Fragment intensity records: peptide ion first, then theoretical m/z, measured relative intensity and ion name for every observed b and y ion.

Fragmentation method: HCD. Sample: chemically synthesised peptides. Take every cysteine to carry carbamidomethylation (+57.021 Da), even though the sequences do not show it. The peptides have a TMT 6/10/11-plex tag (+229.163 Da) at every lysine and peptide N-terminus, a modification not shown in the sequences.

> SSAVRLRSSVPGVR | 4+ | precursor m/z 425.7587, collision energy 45
```text
• 175.119 [900] y1
• 214.634 [200] y4(2+)
• 274.187 [60] y2
• 317.202 [170] b1
• 331.209 [520] y3
• 333.880 [110] b7(3+)
• 362.891 [30] b8(3+)
• 365.724 [180] b5(2+)
• 391.902 [70] b9(3+)
• 404.234 [420] b2
• 422.266 [30] b6(2+)
• 428.262 [1000] y4
• 457.275 [110] b11(3+)
• 461.944 [10] y13(3+)
• 475.271 [450] b3
• 476.282 [130] b12(3+)
• 485.793 [50] y9(2+)
• 500.317 [40] b7(2+)
• 527.330 [60] y5
• 543.833 [50] b8(2+)
• 574.340 [130] b4
• 587.349 [40] b9(2+)
• 614.362 [200] y6
• 685.409 [30] b11(2+)
• 701.394 [80] y7
• 713.920 [10] b12(2+)
• 843.525 [20] b6
```

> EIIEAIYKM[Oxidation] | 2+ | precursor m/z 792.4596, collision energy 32
```text
• 166.053 [20] y1
• 359.213 [540] b1
• 472.297 [570] b2
• 523.311 [120] y2
• 585.381 [440] b3
• 686.374 [190] y3
• 709.937 [1000] b8(2+)
• 714.424 [590] b4
• 785.461 [810] b5
• 799.459 [130] y4
• 898.545 [570] b6
• 999.538 [200] y6
• 1061.608 [240] b7
• 1112.622 [190] y7
• 1225.706 [120] y8
```

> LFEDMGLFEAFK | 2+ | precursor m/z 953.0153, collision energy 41
```text
• 343.254 [720] b1
• 376.276 [490] y1
• 490.323 [310] b2
• 523.344 [310] y2
• 594.381 [340] y3
• 619.365 [250] b3
• 723.424 [150] y4
• 734.392 [1000] b4
• 865.433 [200] b5
• 870.492 [140] y5
• 922.454 [560] b6
• 983.576 [60] y6
• 1035.538 [290] b7
• 1040.598 [80] y7
• 1171.638 [70] y8
• 1182.607 [130] b8
• 1286.665 [40] y9
• 1311.649 [120] b9
• 1382.686 [40] b10
• 1562.776 [30] y11
```

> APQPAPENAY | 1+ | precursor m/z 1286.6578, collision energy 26
```text
• 301.207 [150] b1
• 398.260 [20] b2
• 526.319 [600] b3
• 593.257 [350] y5
• 623.371 [30] b4
• 664.294 [20] y6
• 694.409 [900] b5
• 761.346 [650] y7
• 791.461 [10] b6
• 889.405 [20] y8
• 920.504 [140] b7
• 986.458 [1000] y9
• 1034.547 [160] b8
• 1105.584 [250] b9
```